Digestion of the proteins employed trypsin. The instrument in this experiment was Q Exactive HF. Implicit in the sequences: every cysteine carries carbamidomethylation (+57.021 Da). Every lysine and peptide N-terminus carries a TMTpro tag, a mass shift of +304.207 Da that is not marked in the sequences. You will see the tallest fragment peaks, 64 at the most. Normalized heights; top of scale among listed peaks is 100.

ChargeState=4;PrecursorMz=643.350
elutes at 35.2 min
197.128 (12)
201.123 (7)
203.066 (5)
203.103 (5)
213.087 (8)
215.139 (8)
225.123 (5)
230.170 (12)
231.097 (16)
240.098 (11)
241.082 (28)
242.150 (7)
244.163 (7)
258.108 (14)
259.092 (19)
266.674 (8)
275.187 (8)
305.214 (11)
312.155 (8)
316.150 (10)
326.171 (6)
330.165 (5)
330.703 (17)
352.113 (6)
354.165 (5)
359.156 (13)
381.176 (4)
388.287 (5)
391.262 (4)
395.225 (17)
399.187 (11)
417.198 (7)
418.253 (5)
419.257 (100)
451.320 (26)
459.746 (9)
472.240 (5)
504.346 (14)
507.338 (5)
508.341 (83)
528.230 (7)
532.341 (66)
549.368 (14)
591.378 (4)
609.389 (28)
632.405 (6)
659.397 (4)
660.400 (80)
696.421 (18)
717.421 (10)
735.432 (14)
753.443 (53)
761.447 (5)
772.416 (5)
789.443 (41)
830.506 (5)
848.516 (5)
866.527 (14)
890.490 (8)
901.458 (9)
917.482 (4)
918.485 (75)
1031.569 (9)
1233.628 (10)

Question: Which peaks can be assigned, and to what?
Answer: 451.32 y1, 508.34 y2, 609.39 y3, 696.42 y4, 753.44 y5, 866.53 y6, 419.26 b1, 532.34 b2, 660.40 b3, 789.44 b4, 918.49 b5, 1031.57 b6, 1233.63 b8, 591.38 y3-H2O, 735.43 y5-H2O, 848.52 y6-H2O, 772.42 b4-NH3, 901.46 b5-NH3, 391.26 a1, 504.35 a2, 632.41 a3, 761.45 a4, 890.49 a5, 197.13 int LT-H2O, 201.12 int IS, 203.07 int SD, 203.10 int TE-CO, 213.09 int TE-H2O, 215.14 int LT, 231.10 int TE, 240.10 int QE-H2O, 241.08 int EE-H2O, 242.15 int LQ, 258.11 int QE, 259.09 int EE, 312.16 int EIS-H2O, 316.15 int ISD, 330.17 int EIS, 359.16 int TEQ, 417.20 int SDLT, 472.24 int LTEQ, 305.21 tag ion

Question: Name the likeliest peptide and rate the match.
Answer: NLQEEISDLTEQLGSTGK
Probability correct: 0.99

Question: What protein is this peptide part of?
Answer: Myosin-7 (Myh7, Q91Z83), residues 1504 to 1521.

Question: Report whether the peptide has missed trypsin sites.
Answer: The peptide contains none.

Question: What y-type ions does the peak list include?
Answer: y1, y2, y3, y4, y5 and y6.